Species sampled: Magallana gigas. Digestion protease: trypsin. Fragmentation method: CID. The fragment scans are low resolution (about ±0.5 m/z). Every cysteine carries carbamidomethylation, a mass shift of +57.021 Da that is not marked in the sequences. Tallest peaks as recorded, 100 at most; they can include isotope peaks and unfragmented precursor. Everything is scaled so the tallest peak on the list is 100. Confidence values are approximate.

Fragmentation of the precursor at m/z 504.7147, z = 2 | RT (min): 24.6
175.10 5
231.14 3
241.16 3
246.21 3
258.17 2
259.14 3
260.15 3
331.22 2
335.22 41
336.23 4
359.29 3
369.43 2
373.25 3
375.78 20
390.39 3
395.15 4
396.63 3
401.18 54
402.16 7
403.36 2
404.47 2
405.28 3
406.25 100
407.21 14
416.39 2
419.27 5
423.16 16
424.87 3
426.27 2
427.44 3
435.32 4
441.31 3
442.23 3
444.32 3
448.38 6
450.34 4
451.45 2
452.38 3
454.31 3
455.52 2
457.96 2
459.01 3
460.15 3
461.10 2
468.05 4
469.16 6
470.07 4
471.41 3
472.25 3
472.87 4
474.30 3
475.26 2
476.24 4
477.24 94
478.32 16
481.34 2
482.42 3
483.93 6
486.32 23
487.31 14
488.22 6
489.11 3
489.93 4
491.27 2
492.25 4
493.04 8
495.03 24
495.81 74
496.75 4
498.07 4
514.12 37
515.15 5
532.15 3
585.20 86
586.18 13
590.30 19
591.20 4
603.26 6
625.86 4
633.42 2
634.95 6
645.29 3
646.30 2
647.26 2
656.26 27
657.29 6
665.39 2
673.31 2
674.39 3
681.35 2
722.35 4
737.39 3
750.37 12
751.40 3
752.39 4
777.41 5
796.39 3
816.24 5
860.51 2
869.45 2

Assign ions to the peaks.
175.10 y1, 231.14 a2, 241.16 b2-H2O, 259.14 b2, 335.22 y2, 375.78 y6++, 401.18 b3-H2O, 402.16 b3-H2O isotope, 406.25 y3, 407.21 y3 isotope, 477.24 y4, 478.32 y4 isotope, 495.81 prec-H2O++, 514.12 b4-H2O, 515.15 b4-H2O isotope, 532.15 b4, 585.20 b5-H2O, 586.18 b5-H2O isotope, 590.30 y5, 591.20 y5 isotope, 603.26 b5, 656.26 b6-H2O, 657.29 b6-H2O isotope, 674.39 b6, 750.37 y6, 751.40 y6 isotope

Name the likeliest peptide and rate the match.
EECLAACR 0.99

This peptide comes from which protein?
fatty acid amide hydrolase (A0A8W8MS98), residues 50 to 57.

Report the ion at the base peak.
m/z 406.25 corresponds to y3, i.e. the last 3 residues (ACR), charge 1+.

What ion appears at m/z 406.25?
m/z 406.25 is assigned as y3, that is, the last 3 residues (ACR), charge 1+.

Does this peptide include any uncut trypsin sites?
No site was missed.